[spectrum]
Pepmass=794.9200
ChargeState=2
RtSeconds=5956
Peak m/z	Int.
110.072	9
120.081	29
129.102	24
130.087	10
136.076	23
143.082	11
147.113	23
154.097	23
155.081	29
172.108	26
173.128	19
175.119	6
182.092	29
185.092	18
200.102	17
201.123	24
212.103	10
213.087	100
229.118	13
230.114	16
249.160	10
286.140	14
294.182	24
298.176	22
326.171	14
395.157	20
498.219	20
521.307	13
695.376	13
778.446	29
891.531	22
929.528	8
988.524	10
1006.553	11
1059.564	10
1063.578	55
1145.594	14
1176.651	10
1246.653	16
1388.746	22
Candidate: QAPDIGDLGTVNLFK as its M+1 isotope
How sure: 90%
Modifications: none
Calculated monoisotopic mass: 1586.8304 Da
Matched intensity: 72%
Bonds covered: 9 of 14
From protein: Mediator of RNA polymerase II transcription subunit 17 (MED17, Q9NVC6)
Position in protein: 264-278
Taxon: Homo sapiens
Neutral mass: 1587.825 Da (M+1 peak)
Ions assigned:
m/z 120.081: F immonium
m/z 129.102: y_1-H2O
m/z 130.087: y_1-NH3
m/z 147.113: y_1
m/z 172.108: a_2
m/z 173.128: internal-TV-CO
m/z 182.092: b_2-H2O
m/z 185.092: internal-PD-CO
m/z 200.102: b_2
m/z 201.123: internal-TV
m/z 213.087: internal-PD
m/z 229.118: internal-DI
m/z 286.140: internal-DIG
m/z 294.182: y_2
m/z 326.171: internal-PDI
m/z 395.157: b_4-NH3
m/z 498.219: internal-PDIGD
m/z 521.307: y_4
m/z 778.446: y_7
m/z 891.531: y_8
m/z 1006.553: y_9
m/z 1063.578: y_10
m/z 1176.651: y_11
m/z 1388.746: y_13

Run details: The sample is from Homo sapiens. Sample details: material: cultured cells; fraction: HILIC fraction 12. Proteins were proteolysed with trypsin. Note that fragmentation was by HCD.